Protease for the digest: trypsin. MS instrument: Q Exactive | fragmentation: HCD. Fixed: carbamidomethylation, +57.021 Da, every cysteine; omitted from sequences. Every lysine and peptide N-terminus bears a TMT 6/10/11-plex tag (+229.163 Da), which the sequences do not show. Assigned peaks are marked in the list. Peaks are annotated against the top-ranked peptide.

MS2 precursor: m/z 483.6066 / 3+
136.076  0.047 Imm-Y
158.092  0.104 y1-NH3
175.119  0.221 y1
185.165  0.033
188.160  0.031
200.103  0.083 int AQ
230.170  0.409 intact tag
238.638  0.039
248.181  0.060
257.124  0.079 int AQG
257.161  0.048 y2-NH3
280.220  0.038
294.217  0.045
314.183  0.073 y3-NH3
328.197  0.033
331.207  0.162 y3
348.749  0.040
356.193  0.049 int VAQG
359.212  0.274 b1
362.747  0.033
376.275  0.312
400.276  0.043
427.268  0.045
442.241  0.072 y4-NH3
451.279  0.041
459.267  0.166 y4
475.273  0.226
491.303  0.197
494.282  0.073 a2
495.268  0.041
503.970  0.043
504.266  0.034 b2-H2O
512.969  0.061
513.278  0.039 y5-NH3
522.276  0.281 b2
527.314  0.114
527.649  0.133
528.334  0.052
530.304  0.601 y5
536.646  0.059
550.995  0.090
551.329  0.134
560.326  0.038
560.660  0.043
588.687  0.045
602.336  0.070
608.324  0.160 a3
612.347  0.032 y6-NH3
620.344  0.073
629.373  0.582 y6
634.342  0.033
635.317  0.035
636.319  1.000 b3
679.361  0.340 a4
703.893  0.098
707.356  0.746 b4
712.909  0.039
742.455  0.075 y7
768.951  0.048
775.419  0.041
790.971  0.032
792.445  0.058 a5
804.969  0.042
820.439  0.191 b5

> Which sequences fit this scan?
{"EYNALVAQGVR": 0.99}

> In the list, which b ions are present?
b1, b2, b3, b4 and b5.

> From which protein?
Mth938 domain-containing protein (AAMDC, Q9H7C9), residues 103 to 113.